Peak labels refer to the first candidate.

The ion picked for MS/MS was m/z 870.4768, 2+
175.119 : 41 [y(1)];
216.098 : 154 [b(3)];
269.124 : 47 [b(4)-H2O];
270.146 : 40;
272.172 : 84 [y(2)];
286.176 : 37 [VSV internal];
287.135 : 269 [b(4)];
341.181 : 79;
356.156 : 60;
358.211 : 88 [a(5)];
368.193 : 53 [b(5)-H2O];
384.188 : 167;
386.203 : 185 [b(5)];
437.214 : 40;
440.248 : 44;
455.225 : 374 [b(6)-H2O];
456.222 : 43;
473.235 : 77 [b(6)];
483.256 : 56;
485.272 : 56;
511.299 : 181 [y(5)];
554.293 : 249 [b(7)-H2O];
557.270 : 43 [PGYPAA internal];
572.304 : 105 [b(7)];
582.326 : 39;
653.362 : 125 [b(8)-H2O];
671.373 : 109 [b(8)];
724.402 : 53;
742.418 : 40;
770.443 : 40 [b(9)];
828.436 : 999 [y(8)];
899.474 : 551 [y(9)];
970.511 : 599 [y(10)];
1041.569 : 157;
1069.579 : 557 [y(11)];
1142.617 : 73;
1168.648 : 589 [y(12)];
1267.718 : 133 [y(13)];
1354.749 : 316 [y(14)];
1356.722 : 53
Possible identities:
* SGAAVSVVVAAPGYPAAPR 0.99
Mods: none
Chemical formula: C78H126N22O23
Monoisotopic mass: 1738.9366 Da
Precursor error: +1.4 ppm
Intensity explained: 86%
Precursor neutral mass: 1738.939 Da
Order taken from the database: S1-A3, P12-Y14, P15-A17

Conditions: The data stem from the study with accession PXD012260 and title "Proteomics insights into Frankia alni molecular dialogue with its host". In terms of species, the sample is from Frankia alni ACN14a. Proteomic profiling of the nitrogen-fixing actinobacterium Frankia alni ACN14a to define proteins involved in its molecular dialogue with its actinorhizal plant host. Conditions of this sample: strain: ACN14a. Proteins were proteolysed with trypsin. The mass spectrometer was Q Exactive.